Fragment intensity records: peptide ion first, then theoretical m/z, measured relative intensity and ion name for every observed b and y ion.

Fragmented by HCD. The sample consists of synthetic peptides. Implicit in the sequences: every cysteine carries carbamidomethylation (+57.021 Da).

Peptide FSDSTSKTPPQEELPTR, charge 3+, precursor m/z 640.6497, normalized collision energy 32
175.119 6% = y1
187.113 3% = y3++
235.108 32% = b2
243.655 1% = y4++
276.167 2% = y2
350.135 11% = b3
373.219 37% = y3
436.727 1% = y7++
437.167 4% = b4
476.225 3% = b9++
485.254 17% = y8++
486.303 27% = y4
533.780 94% = y9++
538.214 1% = b5
588.780 2% = b11++
615.346 27% = y5
625.246 1% = b6
648.351 7% = y11++
653.302 2% = b12++
691.867 9% = y12++
717.823 1% = b13++
742.391 6% = y13++
744.389 37% = y6
753.341 3% = b7
774.365 1% = b14++
785.907 12% = y14++
843.421 23% = y15++
854.389 17% = b8
872.447 15% = y7
886.937 23% = y16++
951.442 2% = b9
969.500 29% = y8
1066.553 100% = y9
1167.600 25% = y10
1176.553 1% = b11
1295.695 3% = y11
1305.596 1% = b12
1382.727 1% = y12
1434.638 1% = b13

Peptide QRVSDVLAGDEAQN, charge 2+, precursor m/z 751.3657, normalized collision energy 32
133.061 24% = y1
261.119 62% = y2
285.167 11% = b2
332.156 18% = y3
384.235 7% = b3
399.727 23% = b7++
435.246 22% = b8++
461.199 7% = y4
463.756 7% = b9++
471.267 8% = b4
521.270 30% = b10++
576.226 1% = y5
585.791 21% = b11++
586.294 81% = b5
621.310 4% = b12++
633.247 5% = y6
685.363 74% = b6
704.285 8% = y7
798.447 100% = b7
817.369 5% = y8
869.484 83% = b8
926.505 24% = b9
1041.532 61% = b10
1170.575 53% = b11
1241.612 46% = b12
1369.671 7% = b13

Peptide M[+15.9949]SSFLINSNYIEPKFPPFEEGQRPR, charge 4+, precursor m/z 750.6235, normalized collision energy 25
175.119 6% = y1
235.075 45% = b2
307.180 3% = y5++
322.107 10% = b3
371.701 5% = y6++
469.175 10% = b4
528.948 5% = y13+++
558.283 2% = y9++
582.259 12% = b5
606.810 16% = y10++
609.656 5% = y15+++
680.344 10% = y11++
695.343 13% = b6
702.025 10% = y17+++
731.036 24% = y18+++
744.391 23% = y12++
769.050 81% = y19+++
792.918 38% = y13++
806.745 100% = y20+++
844.440 65% = y21+++
857.439 22% = y14++
893.462 46% = y22+++
894.437 13% = b15++
913.981 15% = y15++
922.473 36% = y23+++
942.458 4% = b24+++
951.484 14% = y24+++
995.513 6% = y16++
1018.506 6% = y8
1096.050 10% = y18++
1153.072 14% = y19++
1209.614 7% = y20++

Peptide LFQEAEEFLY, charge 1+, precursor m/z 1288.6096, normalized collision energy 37
182.081 5% = y1
261.160 100% = b2
295.165 5% = y2
389.218 76% = b3
442.234 8% = y3
518.261 36% = b4
571.276 9% = y4
589.298 15% = b5
700.319 7% = y5
718.341 10% = b6
847.383 4% = b7

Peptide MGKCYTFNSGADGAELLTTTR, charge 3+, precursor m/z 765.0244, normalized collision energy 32
175.119 20% = y1
189.069 3% = b2
276.167 11% = y2
317.164 6% = b3
377.214 24% = y3
477.195 12% = b4
478.262 87% = y4
501.712 4% = b8++
545.228 3% = b9++
591.346 100% = y5
640.258 13% = b5
666.771 6% = b12++
695.282 4% = b13++
704.430 85% = y6
741.306 15% = b6
795.322 4% = b15++
833.473 87% = y7
888.374 14% = b7
904.510 29% = y8
961.531 79% = y9
1002.417 8% = b8
1076.558 65% = y10
1089.449 4% = b9
1147.595 16% = y11
1204.617 24% = y12
1291.649 14% = y13
1332.535 3% = b12
1405.692 4% = y14
1552.760 2% = y15
1589.636 4% = b15

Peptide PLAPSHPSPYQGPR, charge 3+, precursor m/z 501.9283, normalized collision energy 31
175.119 33% = y1
211.144 47% = b2
282.181 24% = b3
302.166 7% = b6++
329.193 6% = y3
359.188 32% = y6++
394.208 15% = b8++
402.704 5% = y7++
451.230 38% = y8++
457.252 7% = y4
466.266 11% = b5
519.759 20% = y9++
563.275 16% = y10++
603.325 23% = b6
611.802 65% = y11++
620.315 17% = y5
647.320 100% = y12++
703.862 53% = y13++
717.368 71% = y6
804.400 18% = y7
901.453 82% = y8

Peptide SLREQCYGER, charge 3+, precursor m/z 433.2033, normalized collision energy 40
175.119 100% = y1
201.123 10% = b2
304.162 47% = y2
307.666 7% = b5++
361.183 41% = y3
486.267 9% = b4
524.246 31% = y4
549.243 9% = y8++
614.326 15% = b5
684.277 6% = y5
774.356 6% = b6